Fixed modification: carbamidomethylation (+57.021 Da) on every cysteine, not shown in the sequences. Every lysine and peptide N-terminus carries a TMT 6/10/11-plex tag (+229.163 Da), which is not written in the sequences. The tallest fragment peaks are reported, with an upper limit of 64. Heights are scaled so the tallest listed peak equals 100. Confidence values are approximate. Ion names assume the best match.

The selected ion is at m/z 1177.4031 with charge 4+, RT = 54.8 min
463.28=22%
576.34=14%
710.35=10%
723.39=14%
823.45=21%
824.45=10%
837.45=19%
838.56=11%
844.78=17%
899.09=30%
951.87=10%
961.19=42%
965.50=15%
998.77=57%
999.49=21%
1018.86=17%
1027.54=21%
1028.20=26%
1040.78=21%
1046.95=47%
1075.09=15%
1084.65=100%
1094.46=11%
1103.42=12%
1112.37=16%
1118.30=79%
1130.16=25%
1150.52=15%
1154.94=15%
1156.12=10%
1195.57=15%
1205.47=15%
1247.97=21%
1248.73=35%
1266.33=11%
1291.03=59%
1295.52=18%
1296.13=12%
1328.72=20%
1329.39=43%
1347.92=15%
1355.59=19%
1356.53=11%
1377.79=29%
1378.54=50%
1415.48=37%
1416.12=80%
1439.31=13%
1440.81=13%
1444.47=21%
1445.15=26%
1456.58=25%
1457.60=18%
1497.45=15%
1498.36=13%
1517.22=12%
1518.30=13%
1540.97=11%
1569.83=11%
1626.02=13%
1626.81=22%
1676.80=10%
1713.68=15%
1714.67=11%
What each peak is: y2 at 463.28 | y3 at 576.34 | y4 at 723.39 | y5 at 837.45 | y6 at 965.50 | y7 at 1094.46 | y8 at 1195.57 | y9 at 1355.59 | y10 at 1456.58 | y11 at 1569.83 | y12 at 1626.81 | y13 at 1713.68 | y28(3+) at 1295.52 | b4 at 710.35 | b5 at 823.45 | b17(2+) at 1266.33 | b17(3+) at 844.78 | b18(2+) at 1347.92 | b18(3+) at 899.09 | b19(2+) at 1440.81 | b19(3+) at 961.19 | b20(2+) at 1497.45 | b20(3+) at 998.77 | b21(2+) at 1540.97 | b22(3+) at 1046.95 | b23(2+) at 1626.02 | b23(3+) at 1084.65 | b24(2+) at 1676.80 | b24(3+) at 1118.30 | b28(3+) at 1291.03 | b31(3+) at 1415.48 | b7-18 at 999.49 | y32(3+) or b32(3+) at 1444.47 | b5+i at 824.45 | y5+i at 838.56 | y9+i at 1356.53 | y10+i at 1457.60 | y13+i at 1714.67
Peptide: FAVYLPPKAETGKCPALYWLSGLTCTEQNFISK [0.99]
Chemical formula: C207[13C]16H345N45[15N]4O57S2 | Theoretical neutral mass: 4705.5464 Da | Share of listed intensity explained: 61% | Backbone bonds with an ion: 17 of 32 | Organism: Homo sapiens

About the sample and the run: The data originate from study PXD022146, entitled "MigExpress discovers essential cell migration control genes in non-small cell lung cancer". Material from Homo sapiens was analysed. Sample conditions: material: cultured cells (cell lysate); medium: RPMI with 10% FBS. Protease used: trypsin. Fragmentation: CID; instrument: Orbitrap Fusion Lumos. MS2 resolution: low (0.5 m/z tolerance).